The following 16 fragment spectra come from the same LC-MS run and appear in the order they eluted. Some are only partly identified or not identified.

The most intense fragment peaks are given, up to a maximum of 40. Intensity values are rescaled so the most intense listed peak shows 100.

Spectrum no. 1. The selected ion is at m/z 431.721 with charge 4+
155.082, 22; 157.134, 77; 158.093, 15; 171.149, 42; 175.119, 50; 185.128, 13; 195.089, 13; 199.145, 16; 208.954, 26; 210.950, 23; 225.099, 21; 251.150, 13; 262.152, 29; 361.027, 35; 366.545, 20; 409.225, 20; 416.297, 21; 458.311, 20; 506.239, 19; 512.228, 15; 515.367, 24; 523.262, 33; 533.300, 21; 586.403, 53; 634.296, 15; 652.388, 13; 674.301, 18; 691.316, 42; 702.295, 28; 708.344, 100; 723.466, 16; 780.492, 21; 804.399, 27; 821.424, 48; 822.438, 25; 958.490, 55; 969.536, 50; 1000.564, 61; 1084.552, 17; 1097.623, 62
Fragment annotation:
ion	m/z
y1	175.12
y2	262.15
y3	409.23
y4	523.26
y6	708.34
y7	821.42
y8	958.49
b2	185.13
y1-NH3	158.09
y4-NH3	506.24
y5-NH3	634.30
y6-NH3	691.32
y7-NH3	804.40
a2	157.13
int(SH)	225.10
int(HL)	251.15
Candidate: AIQGATSHHLGQNFSR
Confidence: very strong
Mods: none

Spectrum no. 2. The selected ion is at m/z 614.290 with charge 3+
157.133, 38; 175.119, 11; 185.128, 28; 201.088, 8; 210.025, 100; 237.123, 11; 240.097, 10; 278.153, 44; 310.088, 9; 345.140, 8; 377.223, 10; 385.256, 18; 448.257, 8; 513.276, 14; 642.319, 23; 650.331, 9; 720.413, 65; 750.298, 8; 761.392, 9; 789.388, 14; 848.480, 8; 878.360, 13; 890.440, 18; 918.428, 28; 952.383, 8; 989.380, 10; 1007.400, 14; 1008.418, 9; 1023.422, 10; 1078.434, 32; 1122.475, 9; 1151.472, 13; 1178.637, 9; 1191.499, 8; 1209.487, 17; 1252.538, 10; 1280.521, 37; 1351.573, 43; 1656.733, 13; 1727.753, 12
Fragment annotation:
ion	m/z
y2	278.15
y3	377.22
y4	448.26
y6	650.33
y14	1656.73
y15	1727.75
b2	185.13
b5	513.28
b6	642.32
a2	157.13
Candidate: LAEQAERYDDMAAVMK
Confidence: very strong
Mods: none

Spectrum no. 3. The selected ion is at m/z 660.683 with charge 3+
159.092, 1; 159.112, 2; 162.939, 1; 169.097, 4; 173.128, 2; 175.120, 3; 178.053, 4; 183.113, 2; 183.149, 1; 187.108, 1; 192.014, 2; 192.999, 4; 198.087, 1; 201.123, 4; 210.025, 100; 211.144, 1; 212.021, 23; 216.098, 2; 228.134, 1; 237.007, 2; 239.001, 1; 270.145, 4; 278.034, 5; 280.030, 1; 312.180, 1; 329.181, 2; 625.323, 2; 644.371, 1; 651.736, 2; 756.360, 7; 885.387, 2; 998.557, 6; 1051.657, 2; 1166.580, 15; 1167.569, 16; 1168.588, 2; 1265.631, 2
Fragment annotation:
ion	m/z
y1	175.12
y2	312.18
y5	625.32
y6	756.36
y7	885.39
y10	1166.58
y11	1265.63
b2	201.12
b2-H2O	183.11
b3-H2O	270.15
a2	173.13
Candidate: ISSVQSIVPALEMANQHR
Confidence: strong
Mods: none

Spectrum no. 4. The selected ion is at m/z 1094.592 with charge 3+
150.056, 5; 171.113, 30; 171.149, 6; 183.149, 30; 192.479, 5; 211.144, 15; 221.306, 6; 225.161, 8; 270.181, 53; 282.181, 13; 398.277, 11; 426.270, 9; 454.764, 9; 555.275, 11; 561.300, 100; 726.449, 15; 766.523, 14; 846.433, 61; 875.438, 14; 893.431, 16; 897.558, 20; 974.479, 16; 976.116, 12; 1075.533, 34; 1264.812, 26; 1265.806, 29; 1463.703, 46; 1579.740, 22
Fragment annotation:
ion	m/z
y5	561.30
y8	846.43
y9	974.48
y10	1075.53
y14	1463.70
b2	171.11
b3	270.18
b5	426.27
b8	766.52
b13	1264.81
a5	398.28
int(PL-CO)	183.15
int(PL)	211.14
int(PLA)	282.18
int(PLAGTD)	555.28
b13 isotope	1265.81
Candidate: GIVVGIKVDKGVVPLAGTDGETTTQGLDGLSER
Confidence: strong
Mods: none

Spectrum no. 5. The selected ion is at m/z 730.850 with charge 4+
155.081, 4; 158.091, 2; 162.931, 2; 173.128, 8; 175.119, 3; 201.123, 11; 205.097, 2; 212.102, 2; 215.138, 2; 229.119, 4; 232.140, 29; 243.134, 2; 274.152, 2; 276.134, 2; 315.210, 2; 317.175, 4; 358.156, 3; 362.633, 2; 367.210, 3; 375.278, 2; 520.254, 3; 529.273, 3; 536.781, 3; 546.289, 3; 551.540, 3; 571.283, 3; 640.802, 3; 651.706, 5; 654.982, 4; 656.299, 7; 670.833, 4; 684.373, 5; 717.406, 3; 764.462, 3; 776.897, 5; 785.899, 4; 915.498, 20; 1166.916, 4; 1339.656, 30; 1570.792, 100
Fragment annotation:
ion	m/z
y1	175.12
y2	232.14
y8	915.50
y14	1570.79
y14++	785.90
b2	212.10
y1-NH3	158.09
y5-H2O	571.28
y14-H2O++	776.90
int(PG)	155.08
int(VE-CO)	201.12
int(GF)	205.10
int(EL-CO)	215.14
int(VE)	229.12
int(EL)	243.13
int(GFA)	276.13
int(PGFAF)	520.25
int(PRDATD)	656.30
Candidate: NPPGFAFVEFEDPRDATDAVRELDGR
Confidence: weak

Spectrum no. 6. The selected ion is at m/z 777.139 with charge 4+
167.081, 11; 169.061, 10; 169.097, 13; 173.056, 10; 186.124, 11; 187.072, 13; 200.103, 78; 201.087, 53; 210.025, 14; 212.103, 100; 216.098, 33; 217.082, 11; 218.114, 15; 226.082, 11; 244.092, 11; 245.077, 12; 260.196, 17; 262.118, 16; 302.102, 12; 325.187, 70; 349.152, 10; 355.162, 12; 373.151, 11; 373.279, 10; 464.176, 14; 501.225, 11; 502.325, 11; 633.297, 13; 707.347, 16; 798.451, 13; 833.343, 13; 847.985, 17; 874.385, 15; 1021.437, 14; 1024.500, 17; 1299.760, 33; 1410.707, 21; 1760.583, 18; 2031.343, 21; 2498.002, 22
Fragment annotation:
ion	m/z
y2	260.20
y3	373.28
y4	502.33
y11	1299.76
y15++	847.99
b3	349.15
b4	464.18
b10	1021.44
y7-NH3	798.45
Candidate: YGQDATNVGDEGGFAPNILENKEALELLK
Confidence: strong
Mods: none

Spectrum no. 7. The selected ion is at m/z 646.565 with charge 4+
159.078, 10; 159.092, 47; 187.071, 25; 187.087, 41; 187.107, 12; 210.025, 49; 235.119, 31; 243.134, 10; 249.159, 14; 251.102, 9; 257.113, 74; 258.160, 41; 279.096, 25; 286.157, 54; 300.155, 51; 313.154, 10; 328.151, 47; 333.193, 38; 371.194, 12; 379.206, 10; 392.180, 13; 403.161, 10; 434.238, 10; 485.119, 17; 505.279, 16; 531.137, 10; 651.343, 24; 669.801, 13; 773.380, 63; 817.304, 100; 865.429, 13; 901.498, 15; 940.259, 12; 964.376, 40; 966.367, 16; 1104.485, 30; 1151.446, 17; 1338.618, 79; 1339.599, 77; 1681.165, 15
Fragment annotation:
ion	m/z
y3	379.21
y6	773.38
y9	1104.49
y11	1338.62
y11++	669.80
b2	286.16
a2	258.16
int(GEL)	300.16
int(GELA)	371.19
int(IYD)	392.18
Imm-W	159.09
Candidate: VWIYDVGELAVPHSEDWAHFGR
Confidence: weak

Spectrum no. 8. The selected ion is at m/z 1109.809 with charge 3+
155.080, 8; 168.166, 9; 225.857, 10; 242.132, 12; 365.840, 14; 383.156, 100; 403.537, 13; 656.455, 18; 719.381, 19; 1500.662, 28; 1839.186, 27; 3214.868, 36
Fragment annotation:
ion	m/z
y5	719.38
y11	1500.66
b4	383.16
Candidate: [Gln->pyro-Glu]-QGVDLSANQDEESDQEVFQMEMDWETKR
Confidence: weak

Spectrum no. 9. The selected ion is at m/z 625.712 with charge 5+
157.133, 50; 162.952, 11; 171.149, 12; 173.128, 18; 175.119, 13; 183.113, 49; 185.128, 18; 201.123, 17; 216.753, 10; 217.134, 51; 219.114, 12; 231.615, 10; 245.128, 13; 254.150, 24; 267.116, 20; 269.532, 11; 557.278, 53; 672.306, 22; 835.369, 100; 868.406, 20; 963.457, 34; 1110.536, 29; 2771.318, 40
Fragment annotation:
ion	m/z
y1	175.12
y5	557.28
y6	672.31
y7	835.37
y8	963.46
y9	1110.54
b2	201.12
b2-H2O	183.11
b3-H2O	254.15
a2	173.13
int(AI-CO)	157.13
int(AI)	185.13
int(PF-CO)	217.13
int(PF)	245.13
Candidate: VTAINDPFIDLKYMVYMFKYDSTHGR
Confidence: strong
Mods: none

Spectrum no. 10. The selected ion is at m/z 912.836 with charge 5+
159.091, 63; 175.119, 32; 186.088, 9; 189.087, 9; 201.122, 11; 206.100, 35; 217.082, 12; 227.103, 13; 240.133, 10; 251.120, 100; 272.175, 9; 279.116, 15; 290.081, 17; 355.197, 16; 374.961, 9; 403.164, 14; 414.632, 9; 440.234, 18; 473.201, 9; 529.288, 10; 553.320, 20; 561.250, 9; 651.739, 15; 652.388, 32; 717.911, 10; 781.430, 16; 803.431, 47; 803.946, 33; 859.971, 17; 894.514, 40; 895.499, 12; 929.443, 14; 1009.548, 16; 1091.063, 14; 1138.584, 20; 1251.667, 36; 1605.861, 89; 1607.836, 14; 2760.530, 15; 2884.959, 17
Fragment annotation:
ion	m/z
y1	175.12
y3	440.23
y4	553.32
y5	652.39
y6	781.43
y7	894.51
y8	1009.55
y9	1138.58
y10	1251.67
y13	1605.86
y13++	803.43
y14++	859.97
b2	279.12
a2	251.12
int(AN)	186.09
int(SE-CO)	189.09
int(SE)	217.08
int(PE)	227.10
int(C[Carbamidomethyl]E)	290.08
int(PEK)	355.20
int(C[Carbamidomethyl]EL)	403.16
Imm-W	159.09
Candidate: MFSEANAC[Carbamidomethyl]ELWIDEKEQWLNSMEIPEKLEDLEVIQHR
Confidence: strong
Mods: carbamidomethylation on C8

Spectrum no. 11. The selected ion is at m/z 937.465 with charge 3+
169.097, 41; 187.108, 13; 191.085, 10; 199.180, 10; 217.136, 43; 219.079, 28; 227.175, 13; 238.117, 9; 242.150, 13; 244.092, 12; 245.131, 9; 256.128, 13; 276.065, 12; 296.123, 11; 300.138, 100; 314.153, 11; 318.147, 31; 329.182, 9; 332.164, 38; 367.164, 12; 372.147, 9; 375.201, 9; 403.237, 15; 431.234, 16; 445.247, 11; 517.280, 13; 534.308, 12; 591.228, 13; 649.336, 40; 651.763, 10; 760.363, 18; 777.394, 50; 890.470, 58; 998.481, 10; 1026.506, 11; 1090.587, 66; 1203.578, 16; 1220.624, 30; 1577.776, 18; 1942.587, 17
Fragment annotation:
ion	m/z
y4	534.31
y5	649.34
y6	777.39
y7	890.47
y9	1090.59
y17++	1026.51
b2	187.11
b3	318.15
b4	431.23
y4-NH3	517.28
y6-NH3	760.36
b2-H2O	169.10
b3-H2O	300.14
a4	403.24
int(SM-CO)	191.09
int(IL-CO)	199.18
int(MI-CO)	217.14
int(SM)	219.08
int(IL)	227.18
int(SPA-H2O)	238.12
int(LQ)	242.15
int(QD)	244.09
int(MI)	245.13
int(SPA)	256.13
int(C[Carbamidomethyl]D)	276.07
int(SMI-H2O)	314.15
int(LQS)	329.18
int(SMI)	332.16
int(SMIL)	445.25
int(PAFC[Carbamidomethyl]D)	591.23
Candidate: VSMILQSPAFC[Carbamidomethyl]DELESLIQDQMKK
Confidence: strong
Mods: carbamidomethylation on C11

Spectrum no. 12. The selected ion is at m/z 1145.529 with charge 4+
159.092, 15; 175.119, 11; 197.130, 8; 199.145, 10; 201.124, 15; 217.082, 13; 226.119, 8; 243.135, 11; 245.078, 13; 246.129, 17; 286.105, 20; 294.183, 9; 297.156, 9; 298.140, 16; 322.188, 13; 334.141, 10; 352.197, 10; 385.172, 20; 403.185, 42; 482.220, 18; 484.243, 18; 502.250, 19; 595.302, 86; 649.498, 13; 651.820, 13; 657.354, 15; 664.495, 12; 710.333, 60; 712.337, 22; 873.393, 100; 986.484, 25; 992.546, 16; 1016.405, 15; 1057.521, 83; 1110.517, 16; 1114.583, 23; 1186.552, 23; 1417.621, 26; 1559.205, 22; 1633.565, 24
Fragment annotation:
ion	m/z
y1	175.12
y2	322.19
y3	482.22
y4	595.30
y5	710.33
y6	873.39
y7	986.48
y8	1057.52
y9	1186.55
y25++	1559.21
b4	403.19
b5	502.25
b4-H2O	385.17
b5-H2O	484.24
int(VV)	199.15
int(TV)	201.12
int(DT)	217.08
int(DE)	245.08
Candidate: VSDTVVEPYNATVSVHQLVENTDETYC[Carbamidomethyl]IDNEALYDIC[Carbamidomethyl]FR
Confidence: strong
Mods: carbamidomethylation on C27 and carbamidomethylation on C37

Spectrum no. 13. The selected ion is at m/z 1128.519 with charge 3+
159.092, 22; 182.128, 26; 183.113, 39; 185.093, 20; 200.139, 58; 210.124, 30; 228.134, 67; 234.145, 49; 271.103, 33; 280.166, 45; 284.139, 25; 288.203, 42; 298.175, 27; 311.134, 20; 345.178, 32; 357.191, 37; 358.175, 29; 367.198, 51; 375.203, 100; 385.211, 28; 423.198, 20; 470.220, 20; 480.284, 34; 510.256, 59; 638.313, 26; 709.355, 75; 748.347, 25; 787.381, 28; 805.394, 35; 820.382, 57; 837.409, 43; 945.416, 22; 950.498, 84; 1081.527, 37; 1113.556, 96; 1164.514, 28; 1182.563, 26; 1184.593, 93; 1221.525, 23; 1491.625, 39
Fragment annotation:
ion	m/z
y2	234.15
y4	510.26
y5	638.31
y6	709.36
y7	837.41
y8	950.50
y9	1113.56
y10	1184.59
b2	185.09
b3	298.18
b4	385.21
b7	805.39
y3-H2O	345.18
y7-NH3	820.38
b3-H2O	280.17
b4-H2O	367.20
b5-H2O	480.28
b7-H2O	787.38
Candidate: SPLSIC[Carbamidomethyl]FPEYTGPNTYDDAAAYIQAQFESK
Confidence: strong
Mods: carbamidomethylation on C6

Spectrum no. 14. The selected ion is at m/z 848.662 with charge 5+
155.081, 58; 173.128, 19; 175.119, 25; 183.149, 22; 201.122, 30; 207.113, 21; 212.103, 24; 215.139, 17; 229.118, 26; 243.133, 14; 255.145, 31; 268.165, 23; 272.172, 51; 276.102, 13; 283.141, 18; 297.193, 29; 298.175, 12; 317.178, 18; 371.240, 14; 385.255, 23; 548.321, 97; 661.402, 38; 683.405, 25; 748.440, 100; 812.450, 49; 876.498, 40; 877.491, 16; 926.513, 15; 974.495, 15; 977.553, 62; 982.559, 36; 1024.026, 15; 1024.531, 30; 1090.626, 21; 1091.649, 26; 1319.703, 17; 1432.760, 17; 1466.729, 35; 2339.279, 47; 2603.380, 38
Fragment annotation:
ion	m/z
y1	175.12
y2	272.17
y3	385.26
y4	548.32
y5	661.40
y6	748.44
y7	876.50
y8	977.55
y9	1090.63
y11	1319.70
y12	1432.76
b7	683.41
b8	812.45
b10	982.56
y2-NH3	255.15
int(GP)	155.08
int(LS-CO)	173.13
int(LS)	201.12
int(GPG)	212.10
int(LT)	215.14
int(VE)	229.12
int(EL)	243.13
int(LGP)	268.17
int(MGS)	276.10
int(PLS)	298.18
Candidate: TGKPLSVELGPGIMGSIFDGIQRPLKDINDLTQSIYIPR
Confidence: strong
Mods: none

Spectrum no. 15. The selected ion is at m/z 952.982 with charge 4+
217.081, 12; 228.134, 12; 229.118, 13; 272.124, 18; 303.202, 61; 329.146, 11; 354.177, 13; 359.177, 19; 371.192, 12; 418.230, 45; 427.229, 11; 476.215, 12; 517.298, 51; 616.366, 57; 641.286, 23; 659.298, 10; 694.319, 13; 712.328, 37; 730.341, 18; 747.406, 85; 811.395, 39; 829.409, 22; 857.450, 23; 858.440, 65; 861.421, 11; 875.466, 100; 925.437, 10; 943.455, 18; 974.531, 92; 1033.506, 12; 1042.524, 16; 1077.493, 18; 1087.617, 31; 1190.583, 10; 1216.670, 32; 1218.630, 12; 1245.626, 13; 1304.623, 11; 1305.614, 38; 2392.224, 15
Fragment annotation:
ion	m/z
y3	303.20
y4	418.23
y5	517.30
y6	616.37
y7	747.41
y8	875.47
y9	974.53
y10	1087.62
y11	1216.67
y22	2392.22
b8	659.30
b9	730.34
b10	829.41
b12	943.46
b13	1042.52
b15	1304.62
y8-H2O	857.45
y8-NH3	858.44
b5-H2O	354.18
b8-H2O	641.29
b9-H2O	712.33
b10-H2O	811.40
b12-H2O	925.44
int(DT)	217.08
int(VQ)	228.13
int(DI)	229.12
int(GVD)	272.12
int(GGVD)	329.15
int(VQM)	359.18
int(VVDG)	371.19
Candidate: GTGGVDTAAVGGVFDISNADRLGFSEVELVQMVVDGVK
Confidence: strong
Mods: none

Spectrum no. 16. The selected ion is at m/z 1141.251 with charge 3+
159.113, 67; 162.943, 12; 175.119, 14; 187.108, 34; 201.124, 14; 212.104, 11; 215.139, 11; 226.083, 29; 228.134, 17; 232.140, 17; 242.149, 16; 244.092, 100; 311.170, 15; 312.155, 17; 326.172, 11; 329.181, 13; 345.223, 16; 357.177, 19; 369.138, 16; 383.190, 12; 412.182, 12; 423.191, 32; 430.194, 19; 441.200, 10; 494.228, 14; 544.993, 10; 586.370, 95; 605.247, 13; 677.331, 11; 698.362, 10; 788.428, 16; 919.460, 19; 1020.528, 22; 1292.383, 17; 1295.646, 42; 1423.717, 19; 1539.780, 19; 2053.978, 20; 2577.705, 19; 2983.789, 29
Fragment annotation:
ion	m/z
y1	175.12
y2	232.14
y3	345.22
y5	586.37
y7	788.43
y8	919.46
y9	1020.53
y11	1295.65
y12	1423.72
y17	2053.98
b2	187.11
b4	430.19
b4-H2O	412.18
a2	159.11
int(LT)	215.14
int(VQ)	228.13
int(LQ)	242.15
int(QD)	244.09
int(VQT-H2O)	311.17
int(VQT)	329.18
int(QDL)	357.18
Candidate: SVQDLTAVVQTLLQQMQDKFQTMSDQIIGR
Confidence: strong
Mods: none

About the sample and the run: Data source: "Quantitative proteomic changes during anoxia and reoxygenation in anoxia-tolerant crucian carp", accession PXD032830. Digestion of the proteins employed trypsin. Source instrument: Q Exactive.